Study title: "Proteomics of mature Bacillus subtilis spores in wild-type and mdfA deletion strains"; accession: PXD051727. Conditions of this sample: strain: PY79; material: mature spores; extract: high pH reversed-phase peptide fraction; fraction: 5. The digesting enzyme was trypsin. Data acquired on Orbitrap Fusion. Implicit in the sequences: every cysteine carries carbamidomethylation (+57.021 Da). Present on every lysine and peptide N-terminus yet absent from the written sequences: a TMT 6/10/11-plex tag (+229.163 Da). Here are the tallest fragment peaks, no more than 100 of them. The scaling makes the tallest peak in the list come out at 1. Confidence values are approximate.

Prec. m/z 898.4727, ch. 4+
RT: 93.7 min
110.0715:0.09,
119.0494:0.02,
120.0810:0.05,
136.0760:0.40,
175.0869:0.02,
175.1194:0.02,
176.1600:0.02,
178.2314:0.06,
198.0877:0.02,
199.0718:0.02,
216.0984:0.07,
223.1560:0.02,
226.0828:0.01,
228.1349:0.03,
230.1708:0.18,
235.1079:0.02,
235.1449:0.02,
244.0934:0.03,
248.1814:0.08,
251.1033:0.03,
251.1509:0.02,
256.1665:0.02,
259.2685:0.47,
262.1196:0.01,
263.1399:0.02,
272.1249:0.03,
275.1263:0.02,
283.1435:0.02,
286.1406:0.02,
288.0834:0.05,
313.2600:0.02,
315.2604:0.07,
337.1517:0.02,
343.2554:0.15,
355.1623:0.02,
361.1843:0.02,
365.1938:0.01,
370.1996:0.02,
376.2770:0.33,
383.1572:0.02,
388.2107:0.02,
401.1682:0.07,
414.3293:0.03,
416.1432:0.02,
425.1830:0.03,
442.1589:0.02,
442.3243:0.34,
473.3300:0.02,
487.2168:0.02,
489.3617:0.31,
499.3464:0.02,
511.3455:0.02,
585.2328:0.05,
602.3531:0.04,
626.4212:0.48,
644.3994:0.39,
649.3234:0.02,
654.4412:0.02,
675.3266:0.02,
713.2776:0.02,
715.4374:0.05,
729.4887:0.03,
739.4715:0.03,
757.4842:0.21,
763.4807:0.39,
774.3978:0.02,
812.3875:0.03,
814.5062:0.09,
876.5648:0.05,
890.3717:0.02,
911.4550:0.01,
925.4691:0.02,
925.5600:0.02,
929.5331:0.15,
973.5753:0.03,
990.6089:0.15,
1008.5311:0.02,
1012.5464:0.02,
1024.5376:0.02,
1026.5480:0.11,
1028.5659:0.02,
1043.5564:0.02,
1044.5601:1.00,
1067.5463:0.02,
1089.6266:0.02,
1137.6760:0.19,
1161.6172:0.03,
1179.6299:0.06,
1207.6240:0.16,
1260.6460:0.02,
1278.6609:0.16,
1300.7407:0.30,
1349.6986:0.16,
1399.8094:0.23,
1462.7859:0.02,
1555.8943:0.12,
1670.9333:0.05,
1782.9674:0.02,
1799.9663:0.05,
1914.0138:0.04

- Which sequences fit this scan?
  LVW(+15.99)LGDDYAALNTNEDGVVYFNIHHIK
Probability: 0.90
Close rivals: n/a

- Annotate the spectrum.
  immonium H	110.0715
immonium F	120.0810
immonium Y	136.0760
internal-NT-H2O	198.0877
internal-NT	216.0984
internal-IH-CO	223.1560
internal-NE-H2O	226.0828
internal-LN	228.1349
cleaved tag	230.1708
internal-YA	235.1079
internal-VY-CO	235.1449
internal-NE	244.0934
internal-IH	251.1509
internal-AAL	256.1665
internal-FN	262.1196
internal-VY	263.1399
internal-DGV	272.1249
internal-HH	275.1263
internal-LGD	286.1406
internal-GDD	288.0834
a1	315.2604
b1	343.2554
internal-NIH	365.1938
y1	376.2770
internal-IHH	388.2107
internal-LGDD	401.1682
a2	414.3293
internal-NEDG	416.1432
internal-YFN	425.1830
b2	442.3243
y2	489.3617
y3	626.4212
b3	644.3994
a4	729.4887
b4-H2O	739.4715
b4	757.4842
y4	763.4807
b5	814.5062
y5	876.5648
b6	929.5331
y6-NH3	973.5753
y6	990.6089
b7-H2O	1026.5480
b7	1044.5601
y7	1137.6760
a8	1179.6299
b8	1207.6240
b9-H2O	1260.6460
b9	1278.6609
y8	1300.7407
b10	1349.6986
y9	1399.8094
b11	1462.7859
y11	1555.8943
y12	1670.9333
y13	1799.9663
y14	1914.0138

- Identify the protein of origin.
  Spore coat protein B (cotB, P07789), residues 117 to 143.

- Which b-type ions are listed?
  b1, b2, b3, b4, b5, b6, b7, b8, b9, b10 and b11.